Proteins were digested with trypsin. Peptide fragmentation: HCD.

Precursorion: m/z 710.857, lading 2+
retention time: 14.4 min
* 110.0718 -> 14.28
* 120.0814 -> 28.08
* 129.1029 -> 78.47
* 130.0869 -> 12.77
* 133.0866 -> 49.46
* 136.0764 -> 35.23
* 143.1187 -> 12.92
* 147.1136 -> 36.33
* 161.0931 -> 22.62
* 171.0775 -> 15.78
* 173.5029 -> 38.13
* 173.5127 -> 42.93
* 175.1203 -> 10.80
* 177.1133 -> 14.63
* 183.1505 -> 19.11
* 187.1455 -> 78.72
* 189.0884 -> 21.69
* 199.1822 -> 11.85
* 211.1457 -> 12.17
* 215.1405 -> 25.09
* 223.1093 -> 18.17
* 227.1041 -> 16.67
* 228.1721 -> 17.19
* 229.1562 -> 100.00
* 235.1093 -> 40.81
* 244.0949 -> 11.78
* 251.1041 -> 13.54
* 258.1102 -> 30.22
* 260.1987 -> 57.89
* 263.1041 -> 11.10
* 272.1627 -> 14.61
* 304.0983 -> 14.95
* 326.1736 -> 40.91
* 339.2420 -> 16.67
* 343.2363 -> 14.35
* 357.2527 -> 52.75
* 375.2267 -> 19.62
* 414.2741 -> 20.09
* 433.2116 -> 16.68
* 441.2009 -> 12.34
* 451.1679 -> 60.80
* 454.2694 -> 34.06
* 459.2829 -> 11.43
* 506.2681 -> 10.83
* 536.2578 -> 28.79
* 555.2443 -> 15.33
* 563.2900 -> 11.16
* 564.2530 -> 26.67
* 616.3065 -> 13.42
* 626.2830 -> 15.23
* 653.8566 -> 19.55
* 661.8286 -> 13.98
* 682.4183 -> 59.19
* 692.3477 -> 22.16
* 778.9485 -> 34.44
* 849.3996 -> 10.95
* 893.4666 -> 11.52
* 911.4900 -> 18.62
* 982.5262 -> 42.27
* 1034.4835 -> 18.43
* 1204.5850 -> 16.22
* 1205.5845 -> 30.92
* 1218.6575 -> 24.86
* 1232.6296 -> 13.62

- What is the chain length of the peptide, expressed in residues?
  Peptide length = 13 residues.

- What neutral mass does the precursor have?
  Using (m/z − 1.00728) × 2, the mass is 1419.699 Da.

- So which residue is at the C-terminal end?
  Leucine or isoleucine, symbol L/I.

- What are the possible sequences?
  TSSYANDPEVKPL, probability 99%

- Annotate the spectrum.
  [(229.1562, "y2"), (357.2527, "y3"), (682.4183, "y6"), (911.4900, "y8"), (982.5262, "y9"), (1232.6296, "y11"), (189.0884, "b2"), (211.1457, "y2-H2O"), (339.2420, "y3-H2O"), (171.0775, "b2-H2O"), (258.1102, "b3-H2O"), (161.0931, "a2"), (326.1736, "internal PEV"), (441.2009, "internal DPEV"), (454.2694, "internal PEVK"), (136.0764, "immonium Y")]

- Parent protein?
  Histidinol-phosphate aminotransferase (HIS5, P07172), residues 73 to 85.

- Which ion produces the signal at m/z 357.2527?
  m/z 357.2527 represents y3, namely the last 3 residues (KPL), charge 1+.